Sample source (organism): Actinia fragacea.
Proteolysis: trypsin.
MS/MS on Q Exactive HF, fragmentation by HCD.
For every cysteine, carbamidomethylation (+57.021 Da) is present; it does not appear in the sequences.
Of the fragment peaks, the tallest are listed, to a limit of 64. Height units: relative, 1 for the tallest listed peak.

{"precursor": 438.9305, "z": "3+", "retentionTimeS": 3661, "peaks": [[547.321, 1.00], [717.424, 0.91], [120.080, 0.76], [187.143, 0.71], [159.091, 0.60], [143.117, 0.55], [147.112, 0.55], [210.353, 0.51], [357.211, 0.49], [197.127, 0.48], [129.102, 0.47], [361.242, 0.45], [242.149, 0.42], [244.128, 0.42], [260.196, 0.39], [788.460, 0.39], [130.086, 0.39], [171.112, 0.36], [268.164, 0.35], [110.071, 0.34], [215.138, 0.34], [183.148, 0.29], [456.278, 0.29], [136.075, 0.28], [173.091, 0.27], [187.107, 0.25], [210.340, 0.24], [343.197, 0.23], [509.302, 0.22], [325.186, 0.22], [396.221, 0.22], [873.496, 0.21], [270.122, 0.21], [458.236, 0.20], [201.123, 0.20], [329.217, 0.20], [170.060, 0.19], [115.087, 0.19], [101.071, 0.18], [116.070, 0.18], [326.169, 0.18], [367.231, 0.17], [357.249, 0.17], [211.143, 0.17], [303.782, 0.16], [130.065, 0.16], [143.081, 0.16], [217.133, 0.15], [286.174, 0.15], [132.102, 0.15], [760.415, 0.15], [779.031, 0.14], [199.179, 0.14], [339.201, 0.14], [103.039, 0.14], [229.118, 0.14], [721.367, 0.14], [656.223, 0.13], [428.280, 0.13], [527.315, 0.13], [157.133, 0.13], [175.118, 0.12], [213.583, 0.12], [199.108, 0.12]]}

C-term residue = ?
Lysine, symbol K.

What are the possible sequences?
LTAAVAAGLWTIK
P(correct): 99%
Other possibilities: -

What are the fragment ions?
115.087 -> internal AA-28, 129.102 -> y1-18, 130.086 -> y1-17, 143.081 -> internal AA, 143.117 -> internal AV-28, 147.112 -> y1, 159.091 -> immonium W, 171.112 -> internal AV, 173.091 -> internal TA, 187.143 -> a2, 197.127 -> b2-18, 215.138 -> b2, 242.149 -> internal AAV, 244.128 -> internal TAA, 260.196 -> y2, 268.164 -> b3-18, 286.174 -> b3, 329.217 -> a4, 339.201 -> b4-18, 343.197 -> internal TAAV, 357.211 -> b4, 361.242 -> y3, 456.278 -> b5, 458.236 -> internal GLWT, 509.302 -> b6-18, 527.315 -> b6, 547.321 -> y4, 717.424 -> y6, 788.460 -> y7

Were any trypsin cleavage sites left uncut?
Count: 0.

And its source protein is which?
Acidic mammalian chitinase-like (LOC116305530, A0A6P8IZG9, Actinia tenebrosa), residues 183 to 195 (not unique: other genes encoding it, 1).

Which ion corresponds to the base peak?
m/z 547.321 corresponds to y4, i.e. the last 4 residues (WTIK), charge 1+.